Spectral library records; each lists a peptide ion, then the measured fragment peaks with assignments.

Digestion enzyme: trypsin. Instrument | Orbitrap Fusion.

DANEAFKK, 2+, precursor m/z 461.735
102.055 279 = imm. E
120.081 488 = imm. F
129.102 4382 = y1-H2O
130.086 1365 = y1-NH3
141.066 1241
147.113 2629 = y1
157.133 265
159.076 10000 = a2
169.061 295 = b2-H2O
173.449 582
175.119 469
186.087 651 = AN internal
187.071 4331 = b2
201.123 1182
216.098 349 = NE-CO internal
226.082 421 = NE-H2O internal
240.144 236
242.186 258
244.092 1366 = NE internal
257.197 497 = y2-H2O
273.119 234 = a3
275.208 1989 = y2
276.170 1577 = FK internal
283.103 288 = b3-H2O
301.114 1002 = b3
302.677 269 = y5-H2O(2+)
315.130 1824 = ANE internal
346.191 339
350.692 485
351.188 357
359.028 245
360.189 923 = y6-NH3(2+)
368.703 2515 = y6(2+)
369.141 282
395.709 949 = y7-NH3(2+)
400.702 287
404.221 3186 = y7(2+)
409.213 390
409.711 511
413.130 314 = b4-NH3
422.276 1544 = y3
423.207 315
430.157 745 = b4
444.215 498
452.730 885 = prec-H2O(2+)
453.224 1785 = prec-NH3(2+)
456.172 247
467.237 337
484.170 336 = b5-NH3
493.313 3821 = y4
501.193 580 = b5
524.257 991
524.758 993
604.344 799 = y5-H2O
622.354 2646 = y5
632.337 244
701.361 320
719.371 1818 = y6-NH3
736.396 4990 = y6
739.292 257
747.368 259
794.369 357
817.415 411
818.406 658
Probability correct: 0.99

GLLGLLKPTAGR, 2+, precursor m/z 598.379
110.071 1820
120.080 3862
129.102 10000
130.086 2842
136.075 5503
143.081 1605
143.117 2607 = a2
144.101 2261
147.112 3672
157.133 3467
169.133 1434
171.112 1816 = b2
173.128 1581
173.451 8135
175.119 1652 = y1
185.127 2810
185.164 6519
187.107 1891
187.143 2434
197.127 1725
201.123 2302
204.133 2815
213.159 2842
214.118 1415
215.139 1891
237.122 1855
300.155 4561
328.184 1807
341.218 2551 = b4
371.230 1642
426.307 1949 = a5
434.250 2688
454.301 2064 = b5
456.785 2520 = y9(2+)
495.924 3030
501.278 6387 = y5
513.328 4197 = y10(2+)
529.298 3396
546.280 2278
575.792 4927
607.800 1595
629.374 4033 = y6
632.333 1652
633.308 4277
640.272 1449
641.823 1407
642.394 3047
645.343 1541
657.354 3242
667.851 2583
717.358 1560
742.454 3723 = y7
753.356 1503
754.400 2062
770.429 1409
774.395 1836
787.418 1594
796.369 7988
867.495 5176
895.444 1603
912.561 3938 = y9
964.506 1802
982.511 2460
1010.461 2898
Probability correct: 0.99

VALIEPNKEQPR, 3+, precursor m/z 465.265
129.102 5845
130.087 751
131.118 613
143.118 4536 = a2
147.113 1079
157.134 1066 = AL-CO internal
171.113 3250 = b2
173.128 641
173.423 610
175.119 1719 = y1
183.113 1261
185.128 1133 = AL internal
187.144 1782
199.181 3154 = LI-CO internal
201.123 596
215.139 1121 = IE-CO internal
227.175 1782 = LI internal
242.150 1448
243.135 706 = IE internal
262.122 2450
272.172 1262 = y2
284.197 728 = b3
298.213 760 = ALI internal
313.188 764
386.209 633 = y6(2+)
400.230 1073 = y3
409.225 2192
426.224 938 = y7-NH3(2+)
433.276 624
434.736 10000 = y7(2+)
455.757 1410
456.226 921
458.576 1047
459.590 2126 = prec-NH3(3+)
468.261 657
490.252 8022 = y8-H2O(2+)
499.258 2051 = y8(2+)
503.261 1086
520.288 1045
529.273 1979 = y4
533.288 726
536.764 1306
546.356 570
555.799 2852 = y9(2+)
574.304 647
576.805 5425
582.800 1292
601.296 745
612.341 8511 = y10(2+)
616.341 1459
633.346 7217
639.357 1561 = y5-H2O
647.859 9360 = y11(2+)
657.370 1349 = y5
667.355 2291
687.377 4988
689.350 4604
770.452 1442
771.420 1021
798.402 667
817.438 1813
851.440 660 = y7-NH3
868.462 9731 = y7
997.503 2532 = y8
Probability correct: 0.99